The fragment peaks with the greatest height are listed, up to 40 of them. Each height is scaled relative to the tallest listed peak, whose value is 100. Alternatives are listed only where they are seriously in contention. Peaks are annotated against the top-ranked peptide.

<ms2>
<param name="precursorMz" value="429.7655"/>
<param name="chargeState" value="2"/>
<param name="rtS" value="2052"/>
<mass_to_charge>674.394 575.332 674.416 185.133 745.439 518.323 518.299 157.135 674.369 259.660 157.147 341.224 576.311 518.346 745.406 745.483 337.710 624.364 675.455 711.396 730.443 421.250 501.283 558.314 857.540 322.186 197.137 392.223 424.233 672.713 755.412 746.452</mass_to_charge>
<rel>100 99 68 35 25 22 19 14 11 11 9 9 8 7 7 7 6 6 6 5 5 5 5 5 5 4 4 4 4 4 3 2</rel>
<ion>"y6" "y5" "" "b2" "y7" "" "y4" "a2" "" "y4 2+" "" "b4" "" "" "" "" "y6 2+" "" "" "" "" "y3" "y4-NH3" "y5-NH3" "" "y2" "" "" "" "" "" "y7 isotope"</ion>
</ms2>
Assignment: LAVGPVFR
How sure: 99%
Molecular formula: C41H67N11O9
Share of listed intensity explained: 64%
Neutral mass: 857.516 Da
Order not shown by the fragments: F7-R8

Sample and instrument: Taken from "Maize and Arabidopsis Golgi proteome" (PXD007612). Organisms in this study: Arabidopsis thaliana and Zea mays. The proteins underwent trypsin digestion. Measured on TripleTOF 5600.